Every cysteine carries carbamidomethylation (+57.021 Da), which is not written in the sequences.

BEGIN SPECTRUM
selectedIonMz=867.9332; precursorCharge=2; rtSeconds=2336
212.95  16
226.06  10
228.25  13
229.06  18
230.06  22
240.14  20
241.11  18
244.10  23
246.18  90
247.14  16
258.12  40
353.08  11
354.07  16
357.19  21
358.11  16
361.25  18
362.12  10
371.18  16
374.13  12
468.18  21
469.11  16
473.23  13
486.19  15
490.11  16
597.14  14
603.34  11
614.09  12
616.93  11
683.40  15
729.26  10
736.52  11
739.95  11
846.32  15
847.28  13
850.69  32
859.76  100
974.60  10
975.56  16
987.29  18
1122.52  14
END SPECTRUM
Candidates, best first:
#1 QELDQFKNELEDVK (99%)
Chemical formula: C75H119N19O28
Monoisotopic mass: 1733.8472 Da
Mass error: +2.7 ppm
Share of listed intensity explained: 58%
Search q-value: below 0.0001
From protein: Trifunctional nucleotide phosphoesterase protein YfkN (yfkN, O34313)
Observed mass: 1733.852 Da
Labelled peaks: 246.18 y2+ +VK, 361.25 y3+ +D, 490.11 y4+ +E, 603.34 y5+ +L, 846.32 y7+ +NE, 974.60 y8+ +K, 258.12 b2+ +QE, 371.18 b3+ +L, 486.19 b4+ +D, 228.25 y2-H2O+, 229.06 y2-NH3+, 473.23 y4-NH3+, 240.14 b2-H2O+, 353.08 b3-H2O+, 354.07 b3-NH3+, 468.18 b4-H2O+, 230.06 a2+, 859.76 parent-NH3++

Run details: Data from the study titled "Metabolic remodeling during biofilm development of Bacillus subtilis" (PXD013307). This sample is of Bacillus subtilis subsp. subtilis NCIB 3610 = ATCC 6051 = DSM 10 origin. The sample: strain: NCIB 3610; material: pellicle biofilm cells; time: 32 h. Digest: trypsin. Fragmentation technique: HCD. The fragment scans are low resolution (about ±0.5 m/z).